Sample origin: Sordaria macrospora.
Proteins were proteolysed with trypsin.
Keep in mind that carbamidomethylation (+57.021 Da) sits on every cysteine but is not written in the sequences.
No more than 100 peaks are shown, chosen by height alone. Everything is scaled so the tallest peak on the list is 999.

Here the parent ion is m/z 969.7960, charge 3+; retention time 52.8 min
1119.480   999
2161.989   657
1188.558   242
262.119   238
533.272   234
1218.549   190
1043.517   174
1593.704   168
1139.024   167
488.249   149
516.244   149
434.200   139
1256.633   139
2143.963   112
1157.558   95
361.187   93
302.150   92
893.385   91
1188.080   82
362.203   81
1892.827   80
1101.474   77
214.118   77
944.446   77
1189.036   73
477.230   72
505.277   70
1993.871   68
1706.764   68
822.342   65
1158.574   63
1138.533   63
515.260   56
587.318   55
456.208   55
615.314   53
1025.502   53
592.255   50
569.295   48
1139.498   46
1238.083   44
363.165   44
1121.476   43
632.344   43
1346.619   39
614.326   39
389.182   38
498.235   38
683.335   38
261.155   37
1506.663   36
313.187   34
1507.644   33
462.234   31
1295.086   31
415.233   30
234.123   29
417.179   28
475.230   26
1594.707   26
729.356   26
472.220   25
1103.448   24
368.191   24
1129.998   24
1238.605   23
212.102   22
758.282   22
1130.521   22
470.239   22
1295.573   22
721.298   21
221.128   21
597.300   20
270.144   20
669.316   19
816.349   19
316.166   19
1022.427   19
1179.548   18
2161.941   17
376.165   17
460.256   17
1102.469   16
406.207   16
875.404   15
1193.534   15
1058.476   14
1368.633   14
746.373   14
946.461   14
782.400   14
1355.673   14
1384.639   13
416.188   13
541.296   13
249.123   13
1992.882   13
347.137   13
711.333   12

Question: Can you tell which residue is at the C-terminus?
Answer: K (lysine).

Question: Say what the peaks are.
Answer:
261.16: y2
362.20: y3
477.23: y4
592.26: y5
721.30: y6
822.34: y7
893.39: y8
1022.43: y9
1119.48: y10
1218.55: y11
1346.62: y12
1506.66: y13
1593.70: y14
1706.76: y15
1892.83: y17
1993.87: y18
2161.99: y20
1138.53: y21^2+
434.20: b4
533.27: b5
632.34: b6
746.37: b7
1043.52: b20^2+
1101.47: y10-H2O
2143.96: y20-H2O
1130.00: y21-NH3^2+
1179.55: y22-NH3^2+
302.15: b3-H2O
416.19: b4-H2O
417.18: b4-NH3
515.26: b5-H2O
516.24: b5-NH3
614.33: b6-H2O
615.31: b6-NH3
729.36: b7-NH3
406.21: a4
505.28: a5
212.10: internal NP
214.12: internal NV
221.13: internal TF-CO
234.12: internal FN-CO
249.12: internal TF
262.12: internal FN
270.14: internal PAT
313.19: internal NVV
361.19: internal FNV
363.17: internal TFN
376.17: internal SCK
456.21: internal PATGE
460.26: internal FNVV
462.23: internal TFNV
475.23: internal SCKV
569.30: internal PATGEI
1102.47: y10-H2O 13C
1594.71: y14 13C

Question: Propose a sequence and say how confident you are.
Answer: ATFNVVNPATGEISCKVPEATEDDTNK (99%)